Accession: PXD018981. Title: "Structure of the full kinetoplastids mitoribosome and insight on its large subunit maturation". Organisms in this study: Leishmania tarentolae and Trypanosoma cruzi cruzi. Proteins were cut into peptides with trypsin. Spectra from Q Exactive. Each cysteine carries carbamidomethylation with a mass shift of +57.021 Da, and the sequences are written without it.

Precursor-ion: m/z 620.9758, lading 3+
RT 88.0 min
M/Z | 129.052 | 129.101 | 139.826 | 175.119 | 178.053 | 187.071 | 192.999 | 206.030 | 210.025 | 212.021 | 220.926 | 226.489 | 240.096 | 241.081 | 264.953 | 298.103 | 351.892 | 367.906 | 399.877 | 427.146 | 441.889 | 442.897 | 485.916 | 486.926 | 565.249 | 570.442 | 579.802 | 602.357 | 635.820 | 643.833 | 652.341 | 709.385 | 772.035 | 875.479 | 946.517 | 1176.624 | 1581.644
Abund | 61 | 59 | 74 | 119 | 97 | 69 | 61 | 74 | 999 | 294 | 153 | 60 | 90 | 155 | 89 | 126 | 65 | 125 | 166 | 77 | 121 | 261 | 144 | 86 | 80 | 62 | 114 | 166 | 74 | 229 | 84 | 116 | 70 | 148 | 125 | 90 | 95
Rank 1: EGEELQQTACLDALKR
Reliability: good
Modifications: only the fixed ones; Elemental formula: C76H129N23O29S; Precursor error: +0.5 ppm; Matched intensity: 25%; Cleavages seen: 6 of 15; Observed mass: 1859.906 Da
Peak labels:
y1 175.119
b2 187.071
b3-H2O 298.103
b4-H2O 427.146
y10-NH3 2+ 579.802
y5 602.357
y11-NH3 2+ 643.833
y11 2+ 652.341
y7 875.479
y8 946.517